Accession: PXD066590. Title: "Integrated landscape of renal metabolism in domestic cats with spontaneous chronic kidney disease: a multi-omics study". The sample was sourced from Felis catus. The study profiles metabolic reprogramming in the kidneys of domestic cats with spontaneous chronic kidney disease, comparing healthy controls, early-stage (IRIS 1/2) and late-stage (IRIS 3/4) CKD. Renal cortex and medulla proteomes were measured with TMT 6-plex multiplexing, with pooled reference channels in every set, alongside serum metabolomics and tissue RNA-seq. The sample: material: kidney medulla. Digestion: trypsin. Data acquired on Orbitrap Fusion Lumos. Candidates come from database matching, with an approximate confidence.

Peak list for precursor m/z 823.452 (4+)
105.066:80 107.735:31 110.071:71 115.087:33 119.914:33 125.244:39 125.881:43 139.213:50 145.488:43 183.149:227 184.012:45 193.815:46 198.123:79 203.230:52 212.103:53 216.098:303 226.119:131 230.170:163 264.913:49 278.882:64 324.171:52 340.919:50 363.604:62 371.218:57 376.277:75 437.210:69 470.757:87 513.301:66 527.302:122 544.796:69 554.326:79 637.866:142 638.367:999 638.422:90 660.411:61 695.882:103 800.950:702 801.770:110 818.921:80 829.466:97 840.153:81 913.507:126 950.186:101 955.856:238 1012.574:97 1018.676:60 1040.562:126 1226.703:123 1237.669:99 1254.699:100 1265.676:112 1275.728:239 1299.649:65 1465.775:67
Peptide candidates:
1) SQPIPGPRPVGPAPNPQPIDPAGLEEFK(tmt)R, probable, 90%
Monoisotopic mass: 3289.7774 Da
Share of listed intensity explained: 55%
Backbone bonds with an ion: 8 of 28
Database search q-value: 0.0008
Observed mass: 3289.779 Da
Ions assigned: y7++ = 554.326; y9+ = 1275.728; y9++ = 638.367; y10++ = 695.882; y12++ = 800.950; y14++ = 913.507; y25+++ = 955.856; b2+ = 216.098; b13+ = 1254.699; b13-NH3+ = 1237.669; a13+ = 1226.703; QP-CO internal = 198.123; PN internal = 212.103; QP internal = 226.119; tag ion = 230.170